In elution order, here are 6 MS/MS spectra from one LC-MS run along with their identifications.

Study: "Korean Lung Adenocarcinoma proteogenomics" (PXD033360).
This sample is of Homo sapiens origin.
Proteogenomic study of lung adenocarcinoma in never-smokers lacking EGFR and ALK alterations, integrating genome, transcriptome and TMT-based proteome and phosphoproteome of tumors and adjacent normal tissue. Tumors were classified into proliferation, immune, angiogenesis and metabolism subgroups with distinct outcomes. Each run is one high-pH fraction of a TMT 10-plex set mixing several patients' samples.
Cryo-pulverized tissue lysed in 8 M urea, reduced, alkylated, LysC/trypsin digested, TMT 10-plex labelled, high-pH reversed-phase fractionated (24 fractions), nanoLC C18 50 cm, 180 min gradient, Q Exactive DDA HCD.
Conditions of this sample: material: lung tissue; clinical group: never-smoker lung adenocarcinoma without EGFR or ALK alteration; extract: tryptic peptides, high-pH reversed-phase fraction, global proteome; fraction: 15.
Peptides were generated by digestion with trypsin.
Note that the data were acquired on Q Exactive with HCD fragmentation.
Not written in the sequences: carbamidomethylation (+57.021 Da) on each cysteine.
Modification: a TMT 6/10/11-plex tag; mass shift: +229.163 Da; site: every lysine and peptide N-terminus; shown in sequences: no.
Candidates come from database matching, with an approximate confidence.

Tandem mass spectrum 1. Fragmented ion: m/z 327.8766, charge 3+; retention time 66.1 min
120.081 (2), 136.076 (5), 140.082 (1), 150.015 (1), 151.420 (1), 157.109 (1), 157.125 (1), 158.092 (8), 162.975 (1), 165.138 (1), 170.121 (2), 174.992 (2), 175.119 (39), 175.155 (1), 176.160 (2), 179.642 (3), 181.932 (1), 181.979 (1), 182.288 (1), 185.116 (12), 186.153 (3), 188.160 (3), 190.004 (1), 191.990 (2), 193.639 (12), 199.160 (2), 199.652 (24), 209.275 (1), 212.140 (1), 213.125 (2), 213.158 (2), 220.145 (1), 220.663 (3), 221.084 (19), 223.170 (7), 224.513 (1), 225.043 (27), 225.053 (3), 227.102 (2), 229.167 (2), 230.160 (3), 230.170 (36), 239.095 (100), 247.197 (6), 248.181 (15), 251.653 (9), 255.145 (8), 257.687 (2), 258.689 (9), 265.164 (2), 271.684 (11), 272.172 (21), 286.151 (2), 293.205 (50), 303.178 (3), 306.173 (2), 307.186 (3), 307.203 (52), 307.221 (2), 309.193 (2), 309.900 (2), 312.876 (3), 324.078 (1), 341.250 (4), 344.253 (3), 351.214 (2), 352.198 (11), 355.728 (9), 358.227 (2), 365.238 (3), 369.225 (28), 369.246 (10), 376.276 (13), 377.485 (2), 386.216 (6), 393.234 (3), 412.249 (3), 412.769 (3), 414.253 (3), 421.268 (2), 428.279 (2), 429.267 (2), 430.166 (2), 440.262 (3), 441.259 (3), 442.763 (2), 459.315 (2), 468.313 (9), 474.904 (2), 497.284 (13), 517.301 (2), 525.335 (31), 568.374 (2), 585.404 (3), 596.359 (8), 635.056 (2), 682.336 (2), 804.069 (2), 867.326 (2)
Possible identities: {"RVGAPPR": "99%"}
Mods: only the fixed ones; Mass error: -0.3 ppm; Organism: Homo sapiens
Explained peaks: b4^2 at 307.203, y1 at 175.119, intact tag at 230.170, b3-NH3 at 525.335, y3 at 369.225, y2 at 272.172, y5 at 497.284, y3^2 at 185.116, b1^2 at 193.639, y3-NH3 at 352.198, b3^2 at 271.684, b2-NH3 at 468.313, b5^2 at 355.728, y2-NH3 at 255.145, y1-NH3 at 158.092, y4 at 440.262, y3-H2O at 351.214, y1-H2O at 157.109

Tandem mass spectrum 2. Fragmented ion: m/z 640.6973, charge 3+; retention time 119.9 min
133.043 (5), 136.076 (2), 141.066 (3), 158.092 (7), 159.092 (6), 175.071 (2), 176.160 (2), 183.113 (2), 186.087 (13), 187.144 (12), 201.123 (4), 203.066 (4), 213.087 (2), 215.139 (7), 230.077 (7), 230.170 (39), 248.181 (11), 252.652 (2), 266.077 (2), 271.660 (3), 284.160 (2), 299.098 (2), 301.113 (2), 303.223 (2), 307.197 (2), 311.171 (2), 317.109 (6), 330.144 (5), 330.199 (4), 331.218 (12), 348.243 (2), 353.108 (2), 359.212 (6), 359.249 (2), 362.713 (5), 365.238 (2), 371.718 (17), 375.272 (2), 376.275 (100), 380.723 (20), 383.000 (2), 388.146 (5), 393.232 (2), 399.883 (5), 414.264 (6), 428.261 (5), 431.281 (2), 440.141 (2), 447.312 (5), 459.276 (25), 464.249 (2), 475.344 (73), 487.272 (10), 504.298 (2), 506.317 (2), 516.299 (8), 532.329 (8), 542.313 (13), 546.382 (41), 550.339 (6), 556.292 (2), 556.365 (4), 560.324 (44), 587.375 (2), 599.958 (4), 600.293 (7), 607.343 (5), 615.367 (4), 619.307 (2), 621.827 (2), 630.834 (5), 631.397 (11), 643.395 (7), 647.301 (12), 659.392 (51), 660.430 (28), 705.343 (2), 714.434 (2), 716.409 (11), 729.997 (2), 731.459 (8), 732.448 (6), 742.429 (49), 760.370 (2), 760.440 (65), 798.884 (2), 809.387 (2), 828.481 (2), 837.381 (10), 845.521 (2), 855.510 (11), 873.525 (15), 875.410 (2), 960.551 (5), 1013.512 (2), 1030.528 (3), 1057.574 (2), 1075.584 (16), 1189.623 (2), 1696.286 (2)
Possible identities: {"TQTVTISDNANAVK": "99%"}
Mods: only the fixed ones; Mass error: -1.5 ppm; Organism: Homo sapiens
Explained peaks: y1 at 376.275, y2 at 475.344, b5 at 760.440, b4 at 659.392, b5-H2O at 742.429, b3 at 560.324, y3 at 546.382, intact tag at 230.170, y4 at 660.430, b2 at 459.276, b8 at 1075.584, b6 at 873.525, int(NA) at 186.087, b3-H2O at 542.313, b1 at 331.218, int(TI-CO) at 187.144, b6-H2O at 855.510, a4 at 631.397, a3 at 532.329, y5 at 731.459, y4-NH3 at 643.395, int(TI) at 215.139, int(NA-CO) at 158.092, int(DN) at 230.077, int(SDN) at 317.109, a5 at 732.448, b7 at 960.551, int(SDNA) at 388.146, int(TV) at 201.123, int(SD) at 203.066, y8-NH3 at 1030.528, b9 at 1189.623, a1 at 303.223, y5-NH3 at 714.434, b8-H2O at 1057.574, int(TV-H2O) at 183.113, y1-NH3 at 359.249, int(SD-CO) at 175.071, int(SDN-H2O) at 299.098, int(DNA) at 301.113, a2 at 431.281, y6-NH3 at 828.481

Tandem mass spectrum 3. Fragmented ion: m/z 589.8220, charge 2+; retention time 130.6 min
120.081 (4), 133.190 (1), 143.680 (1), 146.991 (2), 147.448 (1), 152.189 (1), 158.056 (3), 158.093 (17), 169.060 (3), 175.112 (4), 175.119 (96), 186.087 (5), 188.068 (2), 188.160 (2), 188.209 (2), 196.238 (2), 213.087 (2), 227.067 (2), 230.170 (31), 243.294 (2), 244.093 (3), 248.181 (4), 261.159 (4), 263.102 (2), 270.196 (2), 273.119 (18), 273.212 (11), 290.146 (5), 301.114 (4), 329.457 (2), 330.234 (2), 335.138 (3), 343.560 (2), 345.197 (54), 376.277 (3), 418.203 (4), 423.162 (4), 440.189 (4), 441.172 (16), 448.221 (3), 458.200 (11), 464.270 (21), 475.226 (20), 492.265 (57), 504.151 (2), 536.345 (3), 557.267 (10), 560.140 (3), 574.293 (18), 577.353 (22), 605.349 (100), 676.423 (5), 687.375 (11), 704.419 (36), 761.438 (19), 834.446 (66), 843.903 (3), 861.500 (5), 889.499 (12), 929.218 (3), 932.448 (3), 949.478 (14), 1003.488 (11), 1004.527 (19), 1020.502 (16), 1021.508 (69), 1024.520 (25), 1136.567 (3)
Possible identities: {"DFLVGQDR": "99%"}
Mods: only the fixed ones; Mass error: +0.0 ppm; Organism: Homo sapiens
Explained peaks: b3 at 605.349, y1 at 175.119, y7 at 834.446, b2 at 492.265, b1 at 345.197, b4 at 704.419, intact tag at 230.170, a3 at 577.353, a2 at 464.270, y4 at 475.226, b5 at 761.438, b7 at 1004.527, y5 at 574.293, y2-NH3 at 273.119, y1-NH3 at 158.093, b6 at 889.499, y4-NH3 at 458.200, y6 at 687.375, y5-NH3 at 557.267, a4 at 676.423, a6 at 861.500, y2 at 290.146, int(GQ) at 186.087, int(FL) at 261.159, int(GQD) at 301.114, immonium F at 120.081, y3 at 418.203, int(QD) at 244.093

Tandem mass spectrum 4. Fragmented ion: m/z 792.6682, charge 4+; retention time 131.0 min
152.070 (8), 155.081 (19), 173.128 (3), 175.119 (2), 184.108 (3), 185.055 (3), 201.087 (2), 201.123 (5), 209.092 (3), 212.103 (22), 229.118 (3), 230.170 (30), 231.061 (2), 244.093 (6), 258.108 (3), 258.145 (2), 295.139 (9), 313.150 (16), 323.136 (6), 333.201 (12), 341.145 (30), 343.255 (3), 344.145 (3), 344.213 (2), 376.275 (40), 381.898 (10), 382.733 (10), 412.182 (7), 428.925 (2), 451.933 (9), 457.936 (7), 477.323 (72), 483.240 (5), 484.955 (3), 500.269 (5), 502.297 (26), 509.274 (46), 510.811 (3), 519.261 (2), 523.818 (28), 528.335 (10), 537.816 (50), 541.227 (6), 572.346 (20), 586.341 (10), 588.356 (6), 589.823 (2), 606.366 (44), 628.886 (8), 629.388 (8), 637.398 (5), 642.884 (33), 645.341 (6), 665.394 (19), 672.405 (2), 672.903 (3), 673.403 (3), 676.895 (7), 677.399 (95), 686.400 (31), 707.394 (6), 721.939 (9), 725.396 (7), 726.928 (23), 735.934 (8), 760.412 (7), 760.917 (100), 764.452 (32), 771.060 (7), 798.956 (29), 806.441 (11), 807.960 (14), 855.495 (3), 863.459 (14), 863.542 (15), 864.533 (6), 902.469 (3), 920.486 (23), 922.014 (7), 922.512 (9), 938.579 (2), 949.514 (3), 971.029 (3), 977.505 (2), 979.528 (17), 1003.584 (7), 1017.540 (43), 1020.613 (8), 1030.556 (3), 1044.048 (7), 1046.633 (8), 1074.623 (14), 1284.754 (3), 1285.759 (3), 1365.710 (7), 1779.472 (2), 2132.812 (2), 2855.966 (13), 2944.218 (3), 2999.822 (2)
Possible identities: {"LGQHVVGM[Oxidation]APLSVGSLDDEPGGEAETK": "90%"}
Mods: oxidation on M8; Mass error: +6.8 ppm; Organism: Homo sapiens
Explained peaks: y4 at 677.399, y2 at 477.323, y8^2 at 509.274, y3 at 606.366, y8 at 1017.540, y1 at 376.275, b5 at 764.452, int(EPGG) at 341.145, intact tag at 230.170, y7 at 920.486, int(PGG) at 212.103, b4 at 665.394, y6 at 863.459, b9-CH4SO at 1074.623, b4^2 at 333.201, y5 at 806.441, b3 at 528.335, b5^2 at 382.733, b8-CH4SO at 1003.584, int(PGGEA) at 412.182, y3-H2O at 588.356, int(PGGEAE) at 541.227, int(GGE) at 244.093, y8-H2O^2 at 500.269, a4 at 637.398, b1 at 343.255, b11-CH4SO 13C at 1285.759, b11-CH4SO at 1284.754, y7-H2O at 902.469, int(GEA) at 258.108, int(LDD) at 344.145, int(GSL) at 258.145

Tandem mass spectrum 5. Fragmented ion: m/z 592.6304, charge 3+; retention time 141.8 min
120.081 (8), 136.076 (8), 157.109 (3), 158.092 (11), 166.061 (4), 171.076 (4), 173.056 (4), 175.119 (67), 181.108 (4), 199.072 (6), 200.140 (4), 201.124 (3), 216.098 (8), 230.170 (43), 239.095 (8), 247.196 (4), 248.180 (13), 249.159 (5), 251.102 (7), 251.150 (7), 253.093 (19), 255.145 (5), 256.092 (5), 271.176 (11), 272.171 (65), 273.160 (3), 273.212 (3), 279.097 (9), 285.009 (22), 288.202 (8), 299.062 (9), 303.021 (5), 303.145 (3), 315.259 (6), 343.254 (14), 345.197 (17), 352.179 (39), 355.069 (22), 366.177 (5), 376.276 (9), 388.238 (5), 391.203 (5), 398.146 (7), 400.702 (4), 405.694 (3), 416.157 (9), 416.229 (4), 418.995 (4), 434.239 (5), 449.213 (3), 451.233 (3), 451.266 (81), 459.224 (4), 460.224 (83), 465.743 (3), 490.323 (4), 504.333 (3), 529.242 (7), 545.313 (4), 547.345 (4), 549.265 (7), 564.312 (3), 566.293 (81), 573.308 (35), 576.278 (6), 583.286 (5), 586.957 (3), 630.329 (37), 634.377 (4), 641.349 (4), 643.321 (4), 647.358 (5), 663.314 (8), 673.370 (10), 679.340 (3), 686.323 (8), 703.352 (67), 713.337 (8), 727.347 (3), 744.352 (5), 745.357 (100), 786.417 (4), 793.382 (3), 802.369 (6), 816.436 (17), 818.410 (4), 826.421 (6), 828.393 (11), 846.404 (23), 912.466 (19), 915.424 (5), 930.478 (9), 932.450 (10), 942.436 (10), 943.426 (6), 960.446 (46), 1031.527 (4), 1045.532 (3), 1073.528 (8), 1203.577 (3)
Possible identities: {"DDLGDTNLHDYLR": "99%"}
Mods: only the fixed ones; Mass error: +0.3 ppm; Organism: Homo sapiens
Explained peaks: b5 at 745.357, b2 at 460.224, y3 at 451.266, y4 at 566.293, y5 at 703.352, y1 at 175.119, b7 at 960.446, intact tag at 230.170, y5^2 at 352.179, b4 at 630.329, b3 at 573.308, b6 at 846.404, int(HD) at 253.093, y7-H2O at 912.466, b1 at 345.197, y6 at 816.436, y1-NH3 at 158.092, b6-H2O at 828.393, y2-NH3 at 271.176, b7-H2O at 942.436, a7 at 932.450, int(DY) at 279.097, y7 at 930.478, int(HDY) at 416.157, int(TN) at 216.098, y2 at 288.202, y5-NH3 at 686.323, immonium Y at 136.076, b10^2 at 663.314, b8 at 1073.528, y4-NH3 at 549.265, int(LHDY) at 529.242, int(DY-CO) at 251.102, int(LH) at 251.150, b7-NH3 at 943.426, int(LHD) at 366.177, y3-NH3 at 434.239, a6 at 818.410, y8 at 1031.527, int(GD) at 173.056, a3 at 545.313, y10 at 1203.577, a8 at 1045.532, y1-H2O at 157.109, y7^2 at 465.743, b5-H2O at 727.347, prec-NH3^3 at 586.957

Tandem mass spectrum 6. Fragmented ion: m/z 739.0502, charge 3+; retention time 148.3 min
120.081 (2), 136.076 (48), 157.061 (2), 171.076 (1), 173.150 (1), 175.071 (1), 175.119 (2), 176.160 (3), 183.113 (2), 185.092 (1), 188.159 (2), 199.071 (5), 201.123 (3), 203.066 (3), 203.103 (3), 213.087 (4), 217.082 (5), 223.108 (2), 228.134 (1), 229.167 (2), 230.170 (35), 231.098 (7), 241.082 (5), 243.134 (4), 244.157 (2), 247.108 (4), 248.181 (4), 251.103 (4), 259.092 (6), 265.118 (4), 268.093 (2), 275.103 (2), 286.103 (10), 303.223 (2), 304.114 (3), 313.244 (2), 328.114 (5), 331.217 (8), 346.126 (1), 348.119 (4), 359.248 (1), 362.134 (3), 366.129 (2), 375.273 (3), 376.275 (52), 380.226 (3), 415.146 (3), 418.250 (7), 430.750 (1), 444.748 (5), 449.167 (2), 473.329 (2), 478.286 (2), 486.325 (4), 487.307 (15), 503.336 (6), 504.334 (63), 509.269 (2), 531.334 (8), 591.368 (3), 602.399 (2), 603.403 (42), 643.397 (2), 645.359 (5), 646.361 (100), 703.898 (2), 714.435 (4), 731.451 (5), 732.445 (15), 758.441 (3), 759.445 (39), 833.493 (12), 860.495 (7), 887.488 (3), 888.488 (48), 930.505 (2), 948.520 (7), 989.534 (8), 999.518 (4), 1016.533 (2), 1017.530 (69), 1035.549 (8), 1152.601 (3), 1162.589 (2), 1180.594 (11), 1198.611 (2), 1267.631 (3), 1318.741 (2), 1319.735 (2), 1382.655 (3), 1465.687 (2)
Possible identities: {"TSLDIEEYSDTEVQK": "99%"}
Mods: only the fixed ones; Mass error: -1.0 ppm; Organism: Homo sapiens
Explained peaks: b4 at 646.361, b7 at 1017.530, y2 at 504.334, y1 at 376.275, b6 at 888.488, immonium Y at 136.076, y3 at 603.403, b5 at 759.445, intact tag at 230.170, y4 at 732.445, y2-NH3 at 487.307, y5 at 833.493, b8 at 1180.594, int(SDT-H2O) at 286.103, a7 at 989.534, b3 at 531.334, b1 at 331.217, y7 at 1035.549, y6 at 948.520, int(TE) at 231.098, b2 at 418.250, a6 at 860.495, int(EE) at 259.092, a3 at 503.336, int(EE-H2O) at 241.082, int(DT) at 217.082, int(DTE-H2O) at 328.114, int(DT-H2O) at 199.071, a5 at 731.451, y4-H2O at 714.435, y2-H2O at 486.325, b7-H2O at 999.518, int(IE) at 243.134, int(YS) at 251.103, int(TE-H2O) at 213.087, int(YSD-H2O) at 348.119, int(SDT) at 304.114, int(TE-CO) at 203.103, int(SL) at 201.123, b9 at 1267.631, a8 at 1152.601, b10 at 1382.655, int(SD) at 203.066, int(YS-CO) at 223.108, int(SL-H2O) at 183.113, y8 at 1198.611, a1 at 303.223, y2-NH3^2 at 244.157, y7-H2O^2 at 509.269, int(YSD) at 366.129, y6-H2O at 930.505, b11-H2O at 1465.687, b8-H2O at 1162.589, int(DTE) at 346.126, y1-NH3 at 359.248, int(SD-CO) at 175.071, int(VQ) at 228.134